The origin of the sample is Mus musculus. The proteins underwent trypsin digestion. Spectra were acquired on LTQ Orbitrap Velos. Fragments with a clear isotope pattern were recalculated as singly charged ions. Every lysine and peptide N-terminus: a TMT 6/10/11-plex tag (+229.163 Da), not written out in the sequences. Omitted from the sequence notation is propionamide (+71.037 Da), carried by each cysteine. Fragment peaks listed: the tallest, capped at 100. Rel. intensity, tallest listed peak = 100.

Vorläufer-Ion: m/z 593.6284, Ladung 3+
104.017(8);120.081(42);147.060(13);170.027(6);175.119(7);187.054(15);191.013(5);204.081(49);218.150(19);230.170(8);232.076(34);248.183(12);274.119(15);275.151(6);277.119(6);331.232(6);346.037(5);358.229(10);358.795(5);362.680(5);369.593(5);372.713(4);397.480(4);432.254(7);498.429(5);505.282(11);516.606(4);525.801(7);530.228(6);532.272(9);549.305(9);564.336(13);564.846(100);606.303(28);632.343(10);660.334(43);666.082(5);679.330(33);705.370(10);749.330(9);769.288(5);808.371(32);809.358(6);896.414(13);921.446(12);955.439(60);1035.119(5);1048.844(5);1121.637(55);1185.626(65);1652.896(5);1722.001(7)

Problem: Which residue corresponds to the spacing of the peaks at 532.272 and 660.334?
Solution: Delta = 128.062; match: glutamine (Q) (residue mass 128.059).

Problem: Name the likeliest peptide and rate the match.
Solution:
#1 QCQPTDTVCASVR: confident, 99%

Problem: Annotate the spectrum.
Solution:
y1	175.119
y4	432.254
y5	606.303
y6	705.370
y8	921.446
b1	358.229
b2	532.272
b3	660.334
a3	632.343
intact tag	230.170

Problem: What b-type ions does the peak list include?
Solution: b1, b2 and b3.

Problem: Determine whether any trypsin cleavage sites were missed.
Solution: No.

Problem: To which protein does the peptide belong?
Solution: Lymphocyte antigen 6H (Ly6h, Q9WUC3), residues 43 to 55.

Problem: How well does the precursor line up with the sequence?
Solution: From the calculated m/z, 593.6291, an error of -1.1 ppm follows.